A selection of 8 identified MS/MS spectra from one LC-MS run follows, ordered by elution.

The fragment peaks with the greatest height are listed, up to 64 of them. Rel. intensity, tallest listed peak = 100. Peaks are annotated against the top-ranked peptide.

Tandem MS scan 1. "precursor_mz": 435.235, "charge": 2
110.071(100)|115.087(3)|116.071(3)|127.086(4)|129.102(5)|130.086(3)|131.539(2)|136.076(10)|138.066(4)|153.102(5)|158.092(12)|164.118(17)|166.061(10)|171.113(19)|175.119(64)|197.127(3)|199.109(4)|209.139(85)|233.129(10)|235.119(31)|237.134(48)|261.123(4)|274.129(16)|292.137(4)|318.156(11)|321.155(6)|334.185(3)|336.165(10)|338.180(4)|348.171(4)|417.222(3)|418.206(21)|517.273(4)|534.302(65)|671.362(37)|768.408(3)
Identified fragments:
y1	175.12
y2	338.18
y4	534.30
y5	671.36
y6	768.41
b2	199.11
b3	336.17
y1-NH3	158.09
y2-NH3	321.16
y3-NH3	418.21
y4-NH3	517.27
b3-H2O	318.16
b4-H2O	417.22
a2	171.11
int. VP	197.13
int. HV-CO	209.14
int. PY-CO	233.13
int. PH	235.12
int. HV	237.13
int. PY	261.12
int. PHV	334.19
immonium H	110.07
immonium Y	136.08
Peptide: TPHVPYR (0.99)
Modified residues: none; Monoisotopic mass: 868.4555 Da

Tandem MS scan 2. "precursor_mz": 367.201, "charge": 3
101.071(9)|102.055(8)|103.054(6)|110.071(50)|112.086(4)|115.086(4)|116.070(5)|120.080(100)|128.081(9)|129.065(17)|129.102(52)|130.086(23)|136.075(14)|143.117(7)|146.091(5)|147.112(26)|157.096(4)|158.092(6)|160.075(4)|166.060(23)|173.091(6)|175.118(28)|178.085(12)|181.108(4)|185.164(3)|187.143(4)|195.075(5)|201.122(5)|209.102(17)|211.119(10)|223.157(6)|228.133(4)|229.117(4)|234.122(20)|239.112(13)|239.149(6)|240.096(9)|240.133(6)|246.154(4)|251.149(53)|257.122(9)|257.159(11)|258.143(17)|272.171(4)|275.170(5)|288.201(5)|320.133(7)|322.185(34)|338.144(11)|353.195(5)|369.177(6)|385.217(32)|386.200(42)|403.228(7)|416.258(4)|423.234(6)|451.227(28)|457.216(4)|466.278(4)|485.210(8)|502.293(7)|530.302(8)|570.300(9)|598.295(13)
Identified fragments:
y1	147.11
y2	275.17
y3	403.23
y4	502.29
b2	251.15
b3	322.19
b4	451.23
b5	598.30
y1-H2O	129.10
y1-NH3	130.09
y2-H2O	257.16
y2-NH3	258.14
y3-H2O	385.22
y3-NH3	386.20
a2	223.16
a4	423.23
a5	570.30
int. HA-CO	181.11
int. HA	209.10
int. VQ	228.13
int. QQ	257.12
int. HAE-H2O	320.13
int. HAE	338.14
int. HAEF	485.21
immonium Q	101.07
immonium E	102.06
immonium H	110.07
immonium F	120.08
Peptide: IHAEFVQQK (0.99)
Modified residues: none; Monoisotopic mass: 1098.5822 Da

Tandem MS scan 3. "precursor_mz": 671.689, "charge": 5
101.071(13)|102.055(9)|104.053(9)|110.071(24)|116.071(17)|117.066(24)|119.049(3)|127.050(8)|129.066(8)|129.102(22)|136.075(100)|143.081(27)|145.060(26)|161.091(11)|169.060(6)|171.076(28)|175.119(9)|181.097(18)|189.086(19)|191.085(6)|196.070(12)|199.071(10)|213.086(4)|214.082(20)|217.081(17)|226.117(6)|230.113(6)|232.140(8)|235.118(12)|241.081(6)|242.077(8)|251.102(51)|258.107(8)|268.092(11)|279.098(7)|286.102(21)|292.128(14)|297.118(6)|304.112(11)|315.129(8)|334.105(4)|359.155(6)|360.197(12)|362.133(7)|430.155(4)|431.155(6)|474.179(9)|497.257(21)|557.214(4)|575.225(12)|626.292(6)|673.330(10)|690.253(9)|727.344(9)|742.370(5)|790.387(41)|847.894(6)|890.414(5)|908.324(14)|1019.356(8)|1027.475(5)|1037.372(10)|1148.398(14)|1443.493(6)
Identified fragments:
y1	175.12
y2	232.14
y3	360.20
y4	497.26
y5	626.29
y6	727.34
y7	890.41
y11++	673.33
y13++	790.39
y14++	847.89
b2	145.06
b2-H2O	127.05
b3-H2O	214.08
b4-H2O	315.13
b5-H2O	430.16
a2	117.07
int. ST-CO	161.09
int. ST-H2O	171.08
int. ST	189.09
int. TD-H2O	199.07
int. DP	213.09
int. TD	217.08
int. QE-CO	230.11
int. PH	235.12
int. DY-CO	251.10
int. QE	258.11
int. DY	279.10
int. STD-H2O	286.10
int. YQ	292.13
int. STD	304.11
int. SMD	334.11
int. DKD	359.16
int. DKDD	474.18
immonium Q	101.07
immonium E	102.06
immonium M	104.05
immonium H	110.07
immonium Y	136.08
Peptide: GSSTDYQESMDTDKDDPHGRLEYTEHQGR (0.90)
Modified residues: none; Monoisotopic mass: 3353.4127 Da

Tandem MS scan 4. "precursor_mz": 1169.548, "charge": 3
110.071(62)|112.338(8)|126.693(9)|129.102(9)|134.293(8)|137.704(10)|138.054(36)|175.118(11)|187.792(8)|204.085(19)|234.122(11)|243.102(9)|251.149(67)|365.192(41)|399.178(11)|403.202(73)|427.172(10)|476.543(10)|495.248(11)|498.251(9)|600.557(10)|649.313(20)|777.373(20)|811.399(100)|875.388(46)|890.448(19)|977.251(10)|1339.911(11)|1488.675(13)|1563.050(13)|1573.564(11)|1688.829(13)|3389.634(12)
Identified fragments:
y1	175.12
y3	403.20
y7	875.39
b2	251.15
b3	365.19
b5	649.31
b6	777.37
b7	890.45
y7-CH4SO	811.40
immonium H	110.07
Peptide: LHNFHQLSAPQPC(cam)FTFSHPNRDPM(ox)IDNNR (0.90)
Modified residues: carbamidomethylation on C13 and oxidation on M24; Monoisotopic mass: 3505.6157 Da

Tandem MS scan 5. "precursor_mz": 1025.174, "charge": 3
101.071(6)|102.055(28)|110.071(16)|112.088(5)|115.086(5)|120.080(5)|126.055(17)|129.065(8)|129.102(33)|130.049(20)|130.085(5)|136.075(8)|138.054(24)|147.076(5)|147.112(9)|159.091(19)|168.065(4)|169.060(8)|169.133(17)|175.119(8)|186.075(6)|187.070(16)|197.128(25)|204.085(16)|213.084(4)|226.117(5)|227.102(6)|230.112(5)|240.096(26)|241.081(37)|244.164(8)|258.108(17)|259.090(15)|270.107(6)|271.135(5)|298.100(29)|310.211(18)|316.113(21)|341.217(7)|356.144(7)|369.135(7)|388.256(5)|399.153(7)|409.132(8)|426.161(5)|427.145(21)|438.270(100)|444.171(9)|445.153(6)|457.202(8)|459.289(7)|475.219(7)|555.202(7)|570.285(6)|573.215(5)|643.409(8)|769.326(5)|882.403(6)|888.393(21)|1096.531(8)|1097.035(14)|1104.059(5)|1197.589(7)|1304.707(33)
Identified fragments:
y1	147.11
y3	388.26
y4	459.29
y6	643.41
y13	1304.71
y21++	1096.53
b2	187.07
b3	316.11
b4	445.15
b5	573.22
b7	769.33
b8	882.40
y1-H2O	129.10
y1-NH3	130.09
b2-H2O	169.06
b3-H2O	298.10
b4-H2O	427.15
b5-H2O	555.20
a1	102.06
int. PVL	310.21
int. PEE	356.14
int. QPVL	438.27
int. GEEQ	444.17
immonium Q	101.07
immonium H	110.07
y21++ isotope	1097.04
Peptide: EGEEQPVLPEETESSKPGPSAHDLAAQLK (0.90)
Modified residues: none; Monoisotopic mass: 3072.4888 Da

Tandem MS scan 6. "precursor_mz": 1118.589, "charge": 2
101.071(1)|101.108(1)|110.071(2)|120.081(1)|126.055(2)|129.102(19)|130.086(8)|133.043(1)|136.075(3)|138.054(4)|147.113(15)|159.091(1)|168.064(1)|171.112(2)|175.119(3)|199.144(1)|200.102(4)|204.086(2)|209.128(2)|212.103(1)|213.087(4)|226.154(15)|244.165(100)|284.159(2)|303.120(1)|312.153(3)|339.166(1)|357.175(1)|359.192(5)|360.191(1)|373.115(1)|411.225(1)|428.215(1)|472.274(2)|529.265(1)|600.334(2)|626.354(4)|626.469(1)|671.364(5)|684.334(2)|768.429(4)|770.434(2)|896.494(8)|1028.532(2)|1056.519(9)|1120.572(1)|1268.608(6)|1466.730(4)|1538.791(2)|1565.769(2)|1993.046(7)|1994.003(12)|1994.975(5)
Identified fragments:
y1	147.11
y2	244.17
y3	359.19
y4	472.27
y5	600.33
y6	671.36
y7	770.43
b5	626.35
b7	768.43
b8	896.49
b9	1056.52
b11	1268.61
b12++	684.33
b13	1466.73
b18	1993.05
y1-H2O	129.10
y1-NH3	130.09
y2-H2O	226.15
a9	1028.53
int. VA	171.11
int. VV	199.14
int. AQ	200.10
int. PD	213.09
int. PDV	312.15
int. QID	357.18
int. C(cam)PD	373.12
int. PDVV	411.23
int. AQID	428.22
immonium Q	101.07
immonium K	101.11
immonium C(cam)	133.04
Peptide: RVQIEAAQC(cam)PDVVVAQIDPK (0.99)
Modified residues: carbamidomethylation on C9; Monoisotopic mass: 2235.1682 Da

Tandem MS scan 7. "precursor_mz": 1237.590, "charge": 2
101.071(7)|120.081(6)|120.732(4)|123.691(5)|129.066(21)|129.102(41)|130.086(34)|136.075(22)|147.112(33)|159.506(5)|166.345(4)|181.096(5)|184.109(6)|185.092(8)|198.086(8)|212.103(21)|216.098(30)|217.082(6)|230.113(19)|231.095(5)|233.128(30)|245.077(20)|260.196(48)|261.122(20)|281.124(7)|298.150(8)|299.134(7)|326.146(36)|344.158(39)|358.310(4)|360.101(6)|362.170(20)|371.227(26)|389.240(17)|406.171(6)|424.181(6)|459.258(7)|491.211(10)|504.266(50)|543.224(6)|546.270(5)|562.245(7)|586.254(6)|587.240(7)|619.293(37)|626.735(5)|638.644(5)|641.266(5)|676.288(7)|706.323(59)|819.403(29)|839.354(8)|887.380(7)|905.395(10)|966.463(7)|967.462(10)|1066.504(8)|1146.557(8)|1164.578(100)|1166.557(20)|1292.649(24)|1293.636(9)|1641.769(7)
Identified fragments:
y1	147.11
y2	260.20
y3	389.24
y4	504.27
y5	619.29
y6	706.32
y7	819.40
y8	966.46
y10	1164.58
y11	1292.65
b2	129.07
b3	230.11
b4	344.16
b9	905.40
y1-H2O	129.10
y1-NH3	130.09
y3-H2O	371.23
y10-H2O	1146.56
b3-H2O	212.10
b4-H2O	326.15
b5-NH3	424.18
b6-H2O	586.25
b6-NH3	587.24
b9-H2O	887.38
a2	101.07
int. TN-H2O	198.09
int. TN	216.10
int. DE-CO	217.08
int. TE	231.10
int. PY-CO	233.13
int. DE	245.08
int. PY	261.12
int. DDE	360.10
int. PYT	362.17
int. PTFL	459.26
int. PYTE	491.21
int. PYTEA	562.25
int. PYTEAN	676.29
immonium F	120.08
immonium Y	136.08
Peptide: GATNPYTEANYKPTFLSDDELK (0.99)
Modified residues: none; Monoisotopic mass: 2473.1649 Da

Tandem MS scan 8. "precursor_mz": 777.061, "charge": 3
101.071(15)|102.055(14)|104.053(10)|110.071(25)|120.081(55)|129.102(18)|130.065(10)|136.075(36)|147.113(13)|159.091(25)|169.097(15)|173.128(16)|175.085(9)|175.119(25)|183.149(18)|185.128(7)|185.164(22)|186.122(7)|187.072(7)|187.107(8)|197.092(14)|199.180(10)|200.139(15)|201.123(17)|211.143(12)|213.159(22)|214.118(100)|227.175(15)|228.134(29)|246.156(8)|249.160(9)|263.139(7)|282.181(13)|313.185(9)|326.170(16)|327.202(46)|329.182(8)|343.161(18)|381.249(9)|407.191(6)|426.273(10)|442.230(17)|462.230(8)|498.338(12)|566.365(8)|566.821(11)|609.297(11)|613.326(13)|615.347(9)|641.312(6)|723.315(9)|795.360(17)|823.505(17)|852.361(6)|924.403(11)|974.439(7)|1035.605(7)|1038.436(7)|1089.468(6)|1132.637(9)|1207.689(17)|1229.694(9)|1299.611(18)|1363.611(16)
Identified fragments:
y1	175.12
y5	723.32
y6	852.36
y7	1038.44
y10	1363.61
b2	214.12
b3	327.20
b4	426.27
y8-CH4SO	1089.47
y10-CH4SO	1299.61
b2-NH3	197.09
a2	186.12
int. VVN	313.19
int. PLD	326.17
int. NLD	343.16
int. VNLD	442.23
immonium E	102.06
immonium M	104.05
immonium H	110.07
immonium Y	136.08
immonium W	159.09
Peptide: VNLVVNLDVPLDWETYM(ox)HR (0.90)
Modified residues: oxidation on M17; Monoisotopic mass: 2328.1573 Da

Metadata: The sample was prepared from Homo sapiens. Protease for the digest: trypsin. Recorded with HCD fragmentation (instrument: Q Exactive).